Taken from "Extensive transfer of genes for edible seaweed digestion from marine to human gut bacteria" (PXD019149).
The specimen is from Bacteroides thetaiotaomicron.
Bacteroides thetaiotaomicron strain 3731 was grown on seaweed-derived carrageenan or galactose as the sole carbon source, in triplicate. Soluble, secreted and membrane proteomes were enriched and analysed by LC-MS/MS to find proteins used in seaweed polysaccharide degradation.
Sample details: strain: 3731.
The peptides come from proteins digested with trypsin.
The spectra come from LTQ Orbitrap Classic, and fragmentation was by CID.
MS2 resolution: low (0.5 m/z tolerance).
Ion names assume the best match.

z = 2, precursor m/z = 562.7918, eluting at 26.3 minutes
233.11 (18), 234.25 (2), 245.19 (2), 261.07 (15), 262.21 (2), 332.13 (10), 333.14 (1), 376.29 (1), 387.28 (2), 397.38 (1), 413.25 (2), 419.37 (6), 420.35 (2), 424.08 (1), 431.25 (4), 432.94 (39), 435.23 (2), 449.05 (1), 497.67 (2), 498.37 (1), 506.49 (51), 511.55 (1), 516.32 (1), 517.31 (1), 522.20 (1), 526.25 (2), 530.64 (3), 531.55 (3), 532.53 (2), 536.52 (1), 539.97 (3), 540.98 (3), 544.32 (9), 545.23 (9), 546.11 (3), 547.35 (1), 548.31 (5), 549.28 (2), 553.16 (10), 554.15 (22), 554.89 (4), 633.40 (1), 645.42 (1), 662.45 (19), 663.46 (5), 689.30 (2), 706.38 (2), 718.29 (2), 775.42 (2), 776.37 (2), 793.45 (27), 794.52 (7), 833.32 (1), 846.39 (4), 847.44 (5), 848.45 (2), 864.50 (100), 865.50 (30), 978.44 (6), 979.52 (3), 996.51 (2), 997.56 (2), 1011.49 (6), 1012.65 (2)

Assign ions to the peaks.
233.11 a2+, 261.07 b2+, 332.13 y3+ or b3+, 419.37 y4+, 420.35 y4+ isotope, 432.94 y8++, 506.49 y9++, 548.31 y5+, 662.45 y6+, 663.46 y6+ isotope, 706.38 b6+, 793.45 y7+ or b7+, 846.39 y8-H2O+, 847.44 y8-NH3+, 848.45 y8-NH3+ isotope, 864.50 y8+, 865.50 y8+ isotope, 978.44 b9+, 979.52 b9+ isotope, 1011.49 y9+, 1012.65 y9+ isotope

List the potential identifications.
IFAMNESGKK, 99%

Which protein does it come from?
Small ribosomal subunit protein uS19 (rpsS, Q8A480), residues 19 to 28.

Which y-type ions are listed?
y4, y5, y6, y8 and y9.

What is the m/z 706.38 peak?
The annotation at m/z 706.38 is b6+, which stands for the first 6 residues (IFAMNE), charge 1+.

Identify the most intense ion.
m/z 864.50 is identified as y8+, representing the last 8 residues (AMNESGKK), charge 1+.